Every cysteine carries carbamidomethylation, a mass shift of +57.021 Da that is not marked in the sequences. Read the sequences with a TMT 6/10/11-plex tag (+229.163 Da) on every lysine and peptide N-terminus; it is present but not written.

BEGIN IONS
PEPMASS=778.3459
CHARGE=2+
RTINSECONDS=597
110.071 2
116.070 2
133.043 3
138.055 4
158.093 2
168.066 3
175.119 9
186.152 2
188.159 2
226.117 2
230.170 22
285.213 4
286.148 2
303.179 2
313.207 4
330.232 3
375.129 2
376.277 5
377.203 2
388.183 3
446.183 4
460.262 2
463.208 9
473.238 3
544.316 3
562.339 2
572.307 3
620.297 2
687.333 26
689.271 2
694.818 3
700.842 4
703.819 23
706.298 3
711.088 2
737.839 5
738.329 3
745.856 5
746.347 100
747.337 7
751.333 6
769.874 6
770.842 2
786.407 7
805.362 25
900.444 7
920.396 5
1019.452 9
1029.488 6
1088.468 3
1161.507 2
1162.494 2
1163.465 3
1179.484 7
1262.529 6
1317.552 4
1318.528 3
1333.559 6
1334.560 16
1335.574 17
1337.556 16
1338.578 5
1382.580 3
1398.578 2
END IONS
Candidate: M(ox)CVDVNECQR (99%)
PTMs: oxidation on M1 | Monoisotopic mass: 1554.6792 Da | Precursor mass error: -1.2 ppm | Share of listed intensity explained: 56% | Bond coverage: 8 of 9 | Stretches of unproven order: N6-E7
Ion assignments:
- 133.043: immonium C(cam)
- 158.093: y1-NH3
- 175.119: y1
- 230.170: whole tag
- 286.148: y2-NH3
- 303.179: y2
- 377.203: b1
- 446.183: y3-NH3
- 463.208: y3
- 473.238: b2-CH4SO
- 572.307: b3-CH4SO
- 687.333: b4-CH4SO
- 689.271: y5-NH3
- 706.298: y5
- 746.347: parent-CH4SO^2
- 751.333: b4
- 805.362: y6
- 900.444: b6-CH4SO
- 920.396: y7
- 1019.452: y8
- 1029.488: b7-CH4SO
- 1179.484: y9

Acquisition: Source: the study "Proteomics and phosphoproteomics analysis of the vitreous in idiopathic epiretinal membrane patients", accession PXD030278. The specimen is from Homo sapiens. Sample conditions: material: vitreous humor. Enzyme: trypsin. Instrument = Orbitrap Exploris 480; fragmentation = HCD.